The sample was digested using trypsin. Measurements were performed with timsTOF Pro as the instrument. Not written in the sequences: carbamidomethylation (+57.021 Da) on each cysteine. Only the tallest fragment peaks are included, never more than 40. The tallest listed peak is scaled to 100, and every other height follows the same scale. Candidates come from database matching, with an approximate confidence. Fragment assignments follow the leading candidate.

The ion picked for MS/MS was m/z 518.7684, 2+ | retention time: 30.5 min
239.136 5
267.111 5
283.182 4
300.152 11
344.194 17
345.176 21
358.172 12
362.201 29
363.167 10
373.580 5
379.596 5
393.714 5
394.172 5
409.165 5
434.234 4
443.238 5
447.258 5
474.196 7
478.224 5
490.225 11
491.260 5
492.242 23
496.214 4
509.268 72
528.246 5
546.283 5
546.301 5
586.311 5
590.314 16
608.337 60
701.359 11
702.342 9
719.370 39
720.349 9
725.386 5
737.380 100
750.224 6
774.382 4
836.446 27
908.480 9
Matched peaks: 362.201 -> y_3; 509.268 -> y_4; 608.337 -> y_5; 737.380 -> y_6; 836.446 -> y_7; 300.152 -> b_3; 344.194 -> y_3-H2O; 345.176 -> y_3-NH3; 491.260 -> y_4-H2O; 492.242 -> y_4-NH3; 719.370 -> y_6-H2O; 720.349 -> y_6-NH3; 490.225 -> int(EVFN)
Putative IDs: {"EAVEVFNTK": "near certain"}
Mods: none
Calculated monoisotopic mass: 1035.5237 Da
Mass error: -1.4 ppm
Cleavages seen: 5 of 8
Neutral mass: 1035.522 Da
Residues the ladder does not order: E1-A2, N7-K9